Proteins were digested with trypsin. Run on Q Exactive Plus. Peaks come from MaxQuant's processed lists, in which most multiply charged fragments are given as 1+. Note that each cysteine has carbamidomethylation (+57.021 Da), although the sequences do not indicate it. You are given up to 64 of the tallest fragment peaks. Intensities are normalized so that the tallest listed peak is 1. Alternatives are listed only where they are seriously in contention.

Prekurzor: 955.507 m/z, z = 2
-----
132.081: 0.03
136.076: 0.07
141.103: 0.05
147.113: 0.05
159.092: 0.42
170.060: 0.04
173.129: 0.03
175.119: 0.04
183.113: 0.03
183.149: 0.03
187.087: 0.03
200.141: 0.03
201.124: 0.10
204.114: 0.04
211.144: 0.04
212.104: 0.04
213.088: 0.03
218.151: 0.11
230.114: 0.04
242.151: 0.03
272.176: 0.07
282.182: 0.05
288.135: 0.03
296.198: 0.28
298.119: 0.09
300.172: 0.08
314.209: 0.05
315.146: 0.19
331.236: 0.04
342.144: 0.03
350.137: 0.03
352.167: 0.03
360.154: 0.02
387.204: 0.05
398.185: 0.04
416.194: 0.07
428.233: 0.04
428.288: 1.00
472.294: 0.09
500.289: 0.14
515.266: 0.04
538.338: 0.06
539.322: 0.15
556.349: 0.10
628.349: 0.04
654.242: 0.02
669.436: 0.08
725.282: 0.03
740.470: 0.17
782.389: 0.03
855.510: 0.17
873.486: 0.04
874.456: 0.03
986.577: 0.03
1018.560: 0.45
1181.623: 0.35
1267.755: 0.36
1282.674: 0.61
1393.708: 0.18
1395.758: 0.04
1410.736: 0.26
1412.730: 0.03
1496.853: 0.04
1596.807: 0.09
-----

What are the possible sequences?
  LSLWQTYYDALQPLAK, confident

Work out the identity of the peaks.
  147.113 y_1
  218.151 y_2
  331.236 y_3
  428.288 y_4
  556.349 y_5
  669.436 y_6
  740.470 y_7
  1018.560 y_9
  1181.623 y_10
  1282.674 y_11
  1410.736 y_12
  1596.807 y_13
  201.124 b_2
  314.209 b_3
  500.289 b_4
  628.349 b_5
  200.141 y_2-18
  539.322 y_5-17
  1393.708 y_12-17
  183.113 b_2-18
  296.198 b_3-18
  874.456 b_7-18
  173.129 a_2
  472.294 a_4
  183.149 int(PL-28)
  211.144 int(PL)
  212.104 int(QT-18)
  230.114 int(QT)
  242.151 int(LQ)
  272.176 int(LW-28)
  282.182 int(PLA)
  300.172 int(LW)
  315.146 int(WQ)
  350.137 int(YDA)
  387.204 int(SLW)
  398.185 int(WQT-18)
  416.194 int(WQT)
  428.233 int(LWQ)
  515.266 int(SLWQ)
  136.076 Imm-Y
  159.092 Imm-W

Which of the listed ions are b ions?
b2, b3, b4 and b5.

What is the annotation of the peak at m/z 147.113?
Peak at m/z 147.113, assigned y_1: the last residue (K), charge 1+.

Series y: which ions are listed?
y1, y2, y3, y4, y5, y6, y7, y9, y10, y11, y12 and y13.